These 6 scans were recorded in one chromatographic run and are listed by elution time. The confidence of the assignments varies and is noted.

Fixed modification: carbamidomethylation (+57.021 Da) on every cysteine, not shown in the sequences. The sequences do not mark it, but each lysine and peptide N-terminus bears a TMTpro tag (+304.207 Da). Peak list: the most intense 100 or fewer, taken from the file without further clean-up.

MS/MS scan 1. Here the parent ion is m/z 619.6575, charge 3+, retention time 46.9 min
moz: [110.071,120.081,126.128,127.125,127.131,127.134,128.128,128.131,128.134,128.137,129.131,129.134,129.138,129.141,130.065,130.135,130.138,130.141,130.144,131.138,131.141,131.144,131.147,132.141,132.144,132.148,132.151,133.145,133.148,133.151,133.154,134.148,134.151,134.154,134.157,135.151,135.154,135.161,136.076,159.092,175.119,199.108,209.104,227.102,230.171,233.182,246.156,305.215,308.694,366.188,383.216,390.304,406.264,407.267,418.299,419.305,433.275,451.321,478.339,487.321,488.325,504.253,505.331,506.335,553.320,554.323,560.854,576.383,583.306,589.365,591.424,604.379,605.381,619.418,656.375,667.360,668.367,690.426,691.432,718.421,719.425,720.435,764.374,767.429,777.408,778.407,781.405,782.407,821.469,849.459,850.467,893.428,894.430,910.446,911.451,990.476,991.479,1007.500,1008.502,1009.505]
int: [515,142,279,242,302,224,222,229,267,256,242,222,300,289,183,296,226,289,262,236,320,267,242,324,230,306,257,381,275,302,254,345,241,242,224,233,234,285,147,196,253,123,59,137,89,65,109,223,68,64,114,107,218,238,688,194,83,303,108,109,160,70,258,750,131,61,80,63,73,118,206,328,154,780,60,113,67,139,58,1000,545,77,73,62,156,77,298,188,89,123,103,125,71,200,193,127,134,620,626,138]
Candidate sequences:
- LWNMPENNGLHAR picked at isotope +1 (99%)
Formula: C75[13C]7H127N23[15N]2O22S
Calculated mass: 1854.9484 Da
Backbone bonds with an ion: 11 of 12
Identified fragments: 110.071 Imm-H, 126.128 reporter ion, 127.125 reporter ion, 127.131 reporter ion, 127.134 reporter ion, 128.128 reporter ion, 128.131 reporter ion, 128.134 reporter ion, 128.137 reporter ion, 129.131 reporter ion, 129.134 reporter ion, 129.138 reporter ion, 129.141 reporter ion, 130.135 reporter ion, 130.138 reporter ion, 130.141 reporter ion, 130.144 reporter ion, 131.138 reporter ion, 131.141 reporter ion, 131.144 reporter ion, 131.147 reporter ion, 132.141 reporter ion, 132.144 reporter ion, 132.148 reporter ion, 132.151 reporter ion, 133.145 reporter ion, 133.148 reporter ion, 133.151 reporter ion, 133.154 reporter ion, 134.148 reporter ion, 134.151 reporter ion, 134.154 reporter ion, 134.157 reporter ion, 135.151 reporter ion, 135.154 reporter ion, 135.161 reporter ion, 159.092 Imm-W, 175.119 y1, 199.108 int. PE-CO, 209.104 int. HA, 227.102 int. PE, 246.156 y2, 305.215 tag ion, 366.188 y3-NH3, 383.216 y3, 390.304 a1, 418.299 b1, 419.305 b1+i, 504.253 y9(2+), 553.320 y5, 554.323 y5+i, 576.383 a2, 604.379 b2, 605.381 b2+i, 667.360 y6, 668.367 y6+i, 690.426 a3, 691.432 a3+i, 718.421 b3, 719.425 b3+i, 720.435 b3+2i, 764.374 y7-NH3, 781.405 y7, 782.407 y7+i, 821.469 a4, 849.459 b4, 850.467 b4+i, 893.428 y8-NH3, 894.430 y8-NH3+i, 910.446 y8, 911.451 y8+i, 990.476 y9-NH3, 991.479 y9-NH3+i, 1007.500 y9, 1008.502 y9+i, 1009.505 y9+2i

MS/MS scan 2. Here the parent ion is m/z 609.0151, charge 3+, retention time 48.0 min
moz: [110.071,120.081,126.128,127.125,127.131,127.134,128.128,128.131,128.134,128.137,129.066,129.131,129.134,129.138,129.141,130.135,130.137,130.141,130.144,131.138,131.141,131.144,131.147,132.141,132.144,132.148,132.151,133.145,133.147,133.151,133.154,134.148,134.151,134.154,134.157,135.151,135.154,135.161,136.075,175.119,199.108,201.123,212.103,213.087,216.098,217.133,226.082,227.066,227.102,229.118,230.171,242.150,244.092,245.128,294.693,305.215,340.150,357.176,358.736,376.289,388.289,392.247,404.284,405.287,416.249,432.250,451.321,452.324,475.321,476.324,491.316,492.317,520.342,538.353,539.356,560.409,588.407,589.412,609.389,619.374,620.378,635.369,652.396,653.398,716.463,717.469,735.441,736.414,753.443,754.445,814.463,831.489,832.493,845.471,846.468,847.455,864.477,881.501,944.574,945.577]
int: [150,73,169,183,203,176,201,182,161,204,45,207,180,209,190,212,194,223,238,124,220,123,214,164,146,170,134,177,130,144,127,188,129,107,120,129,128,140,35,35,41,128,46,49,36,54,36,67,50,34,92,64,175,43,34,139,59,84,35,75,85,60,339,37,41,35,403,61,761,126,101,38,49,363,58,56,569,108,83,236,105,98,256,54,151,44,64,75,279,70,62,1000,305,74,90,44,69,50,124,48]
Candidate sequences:
- SVQPEPFFHK picked at isotope +1 (99%)
Formula: C74[13C]14H132N16[15N]4O21
Calculated mass: 1823.0227 Da
Backbone bonds with an ion: 7 of 9
Identified fragments: 110.071 Imm-H, 120.081 Imm-F, 126.128 reporter ion, 127.125 reporter ion, 127.131 reporter ion, 127.134 reporter ion, 128.128 reporter ion, 128.131 reporter ion, 128.134 reporter ion, 128.137 reporter ion, 129.131 reporter ion, 129.134 reporter ion, 129.138 reporter ion, 129.141 reporter ion, 130.135 reporter ion, 130.137 reporter ion, 130.141 reporter ion, 130.144 reporter ion, 131.138 reporter ion, 131.141 reporter ion, 131.144 reporter ion, 131.147 reporter ion, 132.141 reporter ion, 132.144 reporter ion, 132.148 reporter ion, 132.151 reporter ion, 133.145 reporter ion, 133.147 reporter ion, 133.151 reporter ion, 133.154 reporter ion, 134.148 reporter ion, 134.151 reporter ion, 134.154 reporter ion, 134.157 reporter ion, 135.151 reporter ion, 135.154 reporter ion, 135.161 reporter ion, 294.693 y2(2+), 305.215 tag ion, 392.247 b1, 451.321 y1, 452.324 y1+i, 491.316 b2, 492.317 b2+i, 619.374 b3, 620.378 b3+i, 735.441 y3, 845.471 b5, 846.468 b5+i

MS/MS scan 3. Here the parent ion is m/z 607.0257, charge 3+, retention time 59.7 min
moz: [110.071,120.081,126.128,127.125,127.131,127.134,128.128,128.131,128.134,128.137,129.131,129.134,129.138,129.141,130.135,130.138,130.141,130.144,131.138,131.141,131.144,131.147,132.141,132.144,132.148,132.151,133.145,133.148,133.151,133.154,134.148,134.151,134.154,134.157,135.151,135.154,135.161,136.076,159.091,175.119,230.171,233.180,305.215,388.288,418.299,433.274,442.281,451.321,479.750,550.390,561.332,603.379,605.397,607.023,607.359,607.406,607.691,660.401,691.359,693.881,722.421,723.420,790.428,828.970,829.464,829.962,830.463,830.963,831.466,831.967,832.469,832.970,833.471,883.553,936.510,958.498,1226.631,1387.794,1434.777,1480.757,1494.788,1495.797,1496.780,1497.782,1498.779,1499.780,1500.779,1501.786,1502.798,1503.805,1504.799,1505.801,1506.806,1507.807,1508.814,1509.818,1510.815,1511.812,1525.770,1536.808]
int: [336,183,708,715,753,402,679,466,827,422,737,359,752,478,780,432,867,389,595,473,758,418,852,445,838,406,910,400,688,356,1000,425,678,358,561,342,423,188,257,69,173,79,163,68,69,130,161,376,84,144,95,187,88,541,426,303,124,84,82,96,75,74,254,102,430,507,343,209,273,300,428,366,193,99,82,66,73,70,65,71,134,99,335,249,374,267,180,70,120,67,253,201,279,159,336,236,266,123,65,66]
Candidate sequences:
- QAGVFEPTIVK plus a sodium ion in place of a proton (+21.982 Da), site not determined (75%)
Identified fragments: 120.081 Imm-F, 126.128 reporter ion, 127.125 reporter ion, 127.131 reporter ion, 127.134 reporter ion, 128.128 reporter ion, 128.131 reporter ion, 128.134 reporter ion, 128.137 reporter ion, 129.131 reporter ion, 129.134 reporter ion, 129.138 reporter ion, 129.141 reporter ion, 130.135 reporter ion, 130.138 reporter ion, 130.141 reporter ion, 130.144 reporter ion, 131.138 reporter ion, 131.141 reporter ion, 131.144 reporter ion, 131.147 reporter ion, 132.141 reporter ion, 132.144 reporter ion, 132.148 reporter ion, 132.151 reporter ion, 133.145 reporter ion, 133.148 reporter ion, 133.151 reporter ion, 133.154 reporter ion, 134.148 reporter ion, 134.151 reporter ion, 134.154 reporter ion, 134.157 reporter ion, 135.151 reporter ion, 135.154 reporter ion, 135.161 reporter ion, 305.215 tag ion, 433.274 b1, 451.321 y1, 550.390 y2, 561.332 b3, 607.023 precursor(3+), 607.359 precursor(3+)+i, 607.691 precursor(3+)+2i, 660.401 b4, 958.498 b6

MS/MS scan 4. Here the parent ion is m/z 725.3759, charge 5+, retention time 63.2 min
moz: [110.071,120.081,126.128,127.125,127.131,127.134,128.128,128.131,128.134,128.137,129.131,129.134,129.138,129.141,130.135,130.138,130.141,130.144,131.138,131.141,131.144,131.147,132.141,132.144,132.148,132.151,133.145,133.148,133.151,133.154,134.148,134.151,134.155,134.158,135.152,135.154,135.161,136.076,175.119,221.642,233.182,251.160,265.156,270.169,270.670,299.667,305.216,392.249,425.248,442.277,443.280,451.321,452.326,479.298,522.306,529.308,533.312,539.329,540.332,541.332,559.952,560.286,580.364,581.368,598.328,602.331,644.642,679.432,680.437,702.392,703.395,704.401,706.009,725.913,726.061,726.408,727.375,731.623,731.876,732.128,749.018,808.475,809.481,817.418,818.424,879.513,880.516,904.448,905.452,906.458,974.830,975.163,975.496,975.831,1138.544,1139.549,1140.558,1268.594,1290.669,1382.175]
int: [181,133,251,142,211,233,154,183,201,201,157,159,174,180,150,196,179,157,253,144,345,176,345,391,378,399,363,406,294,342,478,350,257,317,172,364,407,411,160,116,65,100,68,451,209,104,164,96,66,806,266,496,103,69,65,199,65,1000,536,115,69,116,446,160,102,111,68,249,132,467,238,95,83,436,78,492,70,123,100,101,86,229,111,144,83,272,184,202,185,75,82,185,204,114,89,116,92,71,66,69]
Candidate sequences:
- SGDAAIVDMVPGKPM(ox)CVESFSDYPPLGR picked at isotope +3 (50%)
- SGDAAIVDM(ox)VPGKPMCVESFSDYPPLGR picked at isotope +3 (30%)
- SGDAAIVDMVP(ox)GKPMCVESFSDYPPLGR picked at isotope +3 (10%)
The site of the modification is ambiguous.
Identified fragments (best match): 120.081 Imm-F, 126.128 reporter ion, 127.125 reporter ion, 127.131 reporter ion, 127.134 reporter ion, 128.128 reporter ion, 128.131 reporter ion, 128.134 reporter ion, 128.137 reporter ion, 129.131 reporter ion, 129.134 reporter ion, 129.138 reporter ion, 129.141 reporter ion, 130.135 reporter ion, 130.138 reporter ion, 130.141 reporter ion, 130.144 reporter ion, 131.138 reporter ion, 131.141 reporter ion, 131.144 reporter ion, 131.147 reporter ion, 132.141 reporter ion, 132.144 reporter ion, 132.148 reporter ion, 132.151 reporter ion, 133.145 reporter ion, 133.148 reporter ion, 133.151 reporter ion, 133.154 reporter ion, 134.148 reporter ion, 134.151 reporter ion, 134.155 reporter ion, 134.158 reporter ion, 135.152 reporter ion, 135.154 reporter ion, 135.161 reporter ion, 136.076 Imm-Y, 175.119 y1, 221.642 y4(2+), 270.169 y5(2+), 270.670 y5(2+)+i, 305.216 tag ion, 392.249 b1, 425.248 y4-NH3, 442.277 y4, 443.280 y4+i, 522.306 y5-NH3, 539.329 y5, 540.332 y5+i, 541.332 y5+2i, 702.392 y6, 703.395 y6+i, 704.401 y6+2i, 817.418 y7, 818.424 y7+i, 904.448 y8, 905.452 y8+i, 906.458 y8+2i, 1138.544 y10, 1139.549 y10+i, 1140.558 y10+2i

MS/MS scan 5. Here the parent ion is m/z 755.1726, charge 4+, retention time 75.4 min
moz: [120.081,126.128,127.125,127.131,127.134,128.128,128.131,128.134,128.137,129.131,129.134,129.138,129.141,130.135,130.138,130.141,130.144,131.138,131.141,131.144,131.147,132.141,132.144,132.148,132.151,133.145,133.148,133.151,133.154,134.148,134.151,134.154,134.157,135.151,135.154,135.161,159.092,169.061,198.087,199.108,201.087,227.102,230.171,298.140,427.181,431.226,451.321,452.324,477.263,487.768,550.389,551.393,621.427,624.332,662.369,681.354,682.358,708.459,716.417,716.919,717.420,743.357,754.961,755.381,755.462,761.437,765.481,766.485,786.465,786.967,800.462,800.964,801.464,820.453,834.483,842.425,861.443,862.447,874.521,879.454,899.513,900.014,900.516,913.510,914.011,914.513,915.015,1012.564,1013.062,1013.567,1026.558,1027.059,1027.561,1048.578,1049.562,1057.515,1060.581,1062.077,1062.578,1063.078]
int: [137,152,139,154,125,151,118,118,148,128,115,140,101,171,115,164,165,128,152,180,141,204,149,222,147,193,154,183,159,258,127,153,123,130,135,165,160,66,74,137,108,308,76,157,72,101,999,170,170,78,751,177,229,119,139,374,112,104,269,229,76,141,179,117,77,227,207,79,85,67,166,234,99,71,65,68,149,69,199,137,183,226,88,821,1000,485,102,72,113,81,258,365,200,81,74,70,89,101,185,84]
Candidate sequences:
- GDFGPTLGLLRPAPEPEAEGSAVK picked at isotope +1 (99%)
Formula: C123[13C]14H220N30[15N]4O41
Calculated mass: 3015.6526 Da
Backbone bonds with an ion: 16 of 23
Identified fragments: 120.081 Imm-F, 126.128 reporter ion, 127.125 reporter ion, 127.131 reporter ion, 127.134 reporter ion, 128.128 reporter ion, 128.131 reporter ion, 128.134 reporter ion, 128.137 reporter ion, 129.131 reporter ion, 129.134 reporter ion, 129.138 reporter ion, 129.141 reporter ion, 130.135 reporter ion, 130.138 reporter ion, 130.141 reporter ion, 130.144 reporter ion, 131.138 reporter ion, 131.141 reporter ion, 131.144 reporter ion, 131.147 reporter ion, 132.141 reporter ion, 132.144 reporter ion, 132.148 reporter ion, 132.151 reporter ion, 133.145 reporter ion, 133.148 reporter ion, 133.151 reporter ion, 133.154 reporter ion, 134.148 reporter ion, 134.151 reporter ion, 134.154 reporter ion, 134.157 reporter ion, 135.151 reporter ion, 135.154 reporter ion, 135.161 reporter ion, 199.108 int. PT, 201.087 int. EA, 227.102 int. PE, 298.140 int. APE, 427.181 int. EPEA, 451.321 y1, 452.324 y1+i, 477.263 b2, 550.389 y2, 551.393 y2+i, 621.427 y3, 624.332 b3, 681.354 b4, 682.358 b4+i, 708.459 y4, 716.417 b11(2+), 716.919 b11(2+)+i, 717.420 b11(2+)+2i, 765.481 y5, 766.485 y5+i, 800.462 b13(2+), 800.964 b13(2+)+i, 801.464 b13(2+)+2i, 861.443 b6-H2O, 862.447 b6-H2O+i, 879.454 b6, 913.510 b15(2+), 914.011 b15(2+)+i, 914.513 b15(2+)+2i, 915.015 b15(2+)+3i, 1013.062 y17(2+), 1013.567 y17(2+)+i, 1026.558 b17(2+), 1027.059 b17(2+)+i, 1027.561 b17(2+)+2i, 1049.562 b8, 1062.077 b18(2+), 1062.578 b18(2+)+i, 1063.078 b18(2+)+2i

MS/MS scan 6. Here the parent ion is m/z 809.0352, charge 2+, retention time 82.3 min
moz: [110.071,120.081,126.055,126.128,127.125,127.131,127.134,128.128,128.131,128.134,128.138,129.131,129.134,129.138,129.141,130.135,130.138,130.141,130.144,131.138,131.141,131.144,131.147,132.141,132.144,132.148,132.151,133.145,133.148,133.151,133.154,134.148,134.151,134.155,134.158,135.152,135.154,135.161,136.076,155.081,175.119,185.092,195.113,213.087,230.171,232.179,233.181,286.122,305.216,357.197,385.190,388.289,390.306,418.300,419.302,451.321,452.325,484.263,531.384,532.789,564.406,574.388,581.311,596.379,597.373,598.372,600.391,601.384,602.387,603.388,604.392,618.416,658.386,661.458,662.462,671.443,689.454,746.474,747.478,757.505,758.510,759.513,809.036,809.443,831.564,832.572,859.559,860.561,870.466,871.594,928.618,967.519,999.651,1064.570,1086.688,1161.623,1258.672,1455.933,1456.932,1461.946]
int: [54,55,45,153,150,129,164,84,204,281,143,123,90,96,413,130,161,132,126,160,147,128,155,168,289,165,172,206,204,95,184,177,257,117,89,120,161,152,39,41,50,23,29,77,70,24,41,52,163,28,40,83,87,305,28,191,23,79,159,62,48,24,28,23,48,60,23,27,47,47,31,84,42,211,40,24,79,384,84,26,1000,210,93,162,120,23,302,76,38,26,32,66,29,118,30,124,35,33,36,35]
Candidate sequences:
- LISAGLPPLK (99%)
Formula: C64[13C]14H135N13[15N]4O18
Calculated mass: 1616.0522 Da
Backbone bonds with an ion: 9 of 9
Peptide ends: one end was not made by the enzyme
Identified fragments: 126.128 reporter ion, 127.125 reporter ion, 127.131 reporter ion, 127.134 reporter ion, 128.128 reporter ion, 128.131 reporter ion, 128.134 reporter ion, 128.138 reporter ion, 129.131 reporter ion, 129.134 reporter ion, 129.138 reporter ion, 129.141 reporter ion, 130.135 reporter ion, 130.138 reporter ion, 130.141 reporter ion, 130.144 reporter ion, 131.138 reporter ion, 131.141 reporter ion, 131.144 reporter ion, 131.147 reporter ion, 132.141 reporter ion, 132.144 reporter ion, 132.148 reporter ion, 132.151 reporter ion, 133.145 reporter ion, 133.148 reporter ion, 133.151 reporter ion, 133.154 reporter ion, 134.148 reporter ion, 134.151 reporter ion, 134.155 reporter ion, 134.158 reporter ion, 135.152 reporter ion, 135.154 reporter ion, 135.161 reporter ion, 195.113 int. PP, 305.216 tag ion, 390.306 a1, 418.300 b1, 419.302 b1+i, 451.321 y1, 452.325 y1+i, 531.384 b2, 564.406 y2, 600.391 y9(2+), 618.416 b3, 661.458 y3, 662.462 y3+i, 671.443 b4-H2O, 689.454 b4, 746.474 b5, 747.478 b5+i, 758.510 y4, 759.513 y4+i, 809.036 precursor(2+), 831.564 a6, 832.572 a6+i, 859.559 b6, 860.561 b6+i, 871.594 y5, 928.618 y6, 999.651 y7, 1086.688 y8

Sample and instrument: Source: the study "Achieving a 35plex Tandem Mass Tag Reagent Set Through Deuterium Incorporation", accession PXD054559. organism=Homo sapiens. Conditions of this sample: material: cells. The digestion used trypsin. Fragmentation = HCD.